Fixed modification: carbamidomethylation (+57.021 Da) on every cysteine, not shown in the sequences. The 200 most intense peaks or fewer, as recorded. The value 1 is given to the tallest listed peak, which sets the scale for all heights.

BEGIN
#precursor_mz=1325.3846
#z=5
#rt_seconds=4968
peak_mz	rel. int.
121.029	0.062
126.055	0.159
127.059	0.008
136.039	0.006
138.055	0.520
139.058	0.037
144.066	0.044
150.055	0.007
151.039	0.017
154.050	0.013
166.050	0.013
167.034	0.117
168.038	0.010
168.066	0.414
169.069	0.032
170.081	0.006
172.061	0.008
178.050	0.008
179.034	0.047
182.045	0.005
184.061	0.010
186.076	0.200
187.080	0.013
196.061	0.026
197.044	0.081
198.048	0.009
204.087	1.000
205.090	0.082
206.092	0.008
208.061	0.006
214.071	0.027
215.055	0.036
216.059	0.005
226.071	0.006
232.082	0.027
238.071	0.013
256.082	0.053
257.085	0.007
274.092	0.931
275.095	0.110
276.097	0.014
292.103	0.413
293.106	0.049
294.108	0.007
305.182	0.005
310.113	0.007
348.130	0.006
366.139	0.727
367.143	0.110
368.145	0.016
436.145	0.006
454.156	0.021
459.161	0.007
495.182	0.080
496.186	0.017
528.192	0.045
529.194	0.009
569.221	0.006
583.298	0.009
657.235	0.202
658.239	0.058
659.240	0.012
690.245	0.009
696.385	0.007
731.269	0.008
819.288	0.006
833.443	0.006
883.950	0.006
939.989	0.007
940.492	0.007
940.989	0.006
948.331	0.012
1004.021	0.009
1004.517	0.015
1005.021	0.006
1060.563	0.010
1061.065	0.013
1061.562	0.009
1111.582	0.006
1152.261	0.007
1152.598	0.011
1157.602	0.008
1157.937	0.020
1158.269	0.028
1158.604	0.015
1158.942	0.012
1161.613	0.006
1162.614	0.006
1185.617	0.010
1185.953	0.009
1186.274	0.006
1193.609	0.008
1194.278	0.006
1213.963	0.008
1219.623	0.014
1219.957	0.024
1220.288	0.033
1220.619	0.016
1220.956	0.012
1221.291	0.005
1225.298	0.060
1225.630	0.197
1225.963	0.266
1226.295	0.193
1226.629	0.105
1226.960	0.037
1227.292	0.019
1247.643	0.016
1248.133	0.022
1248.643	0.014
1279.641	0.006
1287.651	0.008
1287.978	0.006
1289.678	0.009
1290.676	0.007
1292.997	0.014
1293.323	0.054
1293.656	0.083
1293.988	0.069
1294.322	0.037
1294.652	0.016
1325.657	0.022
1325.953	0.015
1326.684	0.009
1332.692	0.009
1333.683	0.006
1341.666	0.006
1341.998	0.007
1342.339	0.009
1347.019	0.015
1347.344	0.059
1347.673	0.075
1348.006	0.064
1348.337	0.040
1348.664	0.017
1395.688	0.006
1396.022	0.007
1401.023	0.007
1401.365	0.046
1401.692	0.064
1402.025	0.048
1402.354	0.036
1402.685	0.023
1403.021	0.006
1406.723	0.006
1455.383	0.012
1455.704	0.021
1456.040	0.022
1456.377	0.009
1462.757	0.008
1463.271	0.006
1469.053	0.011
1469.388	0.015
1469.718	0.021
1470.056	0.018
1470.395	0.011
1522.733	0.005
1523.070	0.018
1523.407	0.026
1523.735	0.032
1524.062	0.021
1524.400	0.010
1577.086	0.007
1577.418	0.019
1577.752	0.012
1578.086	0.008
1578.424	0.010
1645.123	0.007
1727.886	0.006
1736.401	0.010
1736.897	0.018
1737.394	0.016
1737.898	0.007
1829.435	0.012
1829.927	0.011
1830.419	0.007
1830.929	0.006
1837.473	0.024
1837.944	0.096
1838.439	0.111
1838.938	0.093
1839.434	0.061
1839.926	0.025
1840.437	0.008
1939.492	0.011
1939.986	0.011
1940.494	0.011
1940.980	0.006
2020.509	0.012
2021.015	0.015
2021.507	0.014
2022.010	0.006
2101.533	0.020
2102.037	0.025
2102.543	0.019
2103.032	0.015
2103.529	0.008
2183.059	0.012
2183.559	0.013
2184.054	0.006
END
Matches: none found

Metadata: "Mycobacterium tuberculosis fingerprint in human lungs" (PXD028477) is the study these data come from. The study covers Homo sapiens and Mycobacterium tuberculosis H37Rv. Conditions of this sample: material: exhaled breath condensate; extract: total protein, trypsin digest. Proteins were digested with trypsin. Instrument = Q Exactive HF-X.